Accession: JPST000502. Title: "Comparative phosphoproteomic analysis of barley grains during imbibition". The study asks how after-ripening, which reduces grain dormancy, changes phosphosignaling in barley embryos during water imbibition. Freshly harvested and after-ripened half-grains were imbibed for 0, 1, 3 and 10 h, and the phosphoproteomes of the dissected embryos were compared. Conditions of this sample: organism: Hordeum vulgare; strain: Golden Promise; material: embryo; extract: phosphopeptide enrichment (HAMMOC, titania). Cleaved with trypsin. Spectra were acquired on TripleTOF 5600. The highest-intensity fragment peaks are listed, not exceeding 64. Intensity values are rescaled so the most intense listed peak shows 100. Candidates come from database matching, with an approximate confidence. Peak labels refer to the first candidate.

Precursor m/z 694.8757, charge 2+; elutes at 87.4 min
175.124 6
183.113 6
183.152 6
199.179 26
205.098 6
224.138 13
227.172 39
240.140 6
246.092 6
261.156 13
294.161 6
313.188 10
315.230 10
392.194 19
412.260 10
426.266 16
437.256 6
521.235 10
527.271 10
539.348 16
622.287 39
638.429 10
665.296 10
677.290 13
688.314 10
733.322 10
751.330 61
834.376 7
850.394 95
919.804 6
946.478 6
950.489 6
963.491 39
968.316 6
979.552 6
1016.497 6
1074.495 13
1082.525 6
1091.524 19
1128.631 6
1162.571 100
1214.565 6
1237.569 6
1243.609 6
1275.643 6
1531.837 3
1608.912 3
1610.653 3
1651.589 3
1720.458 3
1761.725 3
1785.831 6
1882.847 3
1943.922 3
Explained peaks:
199.179,a2
227.172,b2
246.092,MN internal
261.156,y2
313.188,LAQ internal
392.194,y3
426.266,b4
521.235,y4
539.348,b5
622.287,y5
638.429,b6
733.322,y6-H2O
751.330,y6
850.394,y7
963.491,y8
979.552,b9-H2O
1074.495,y9-NH3
1091.524,y9
1162.571,y10
1275.643,y11
Sequence: LLAQLVETEMNK (99%)
Molecular formula: C60H105N15O20S | Share of listed intensity explained: 71% | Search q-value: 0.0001 | Neutral mass: 1387.737 Da | Order not shown by the fragments: N11-K12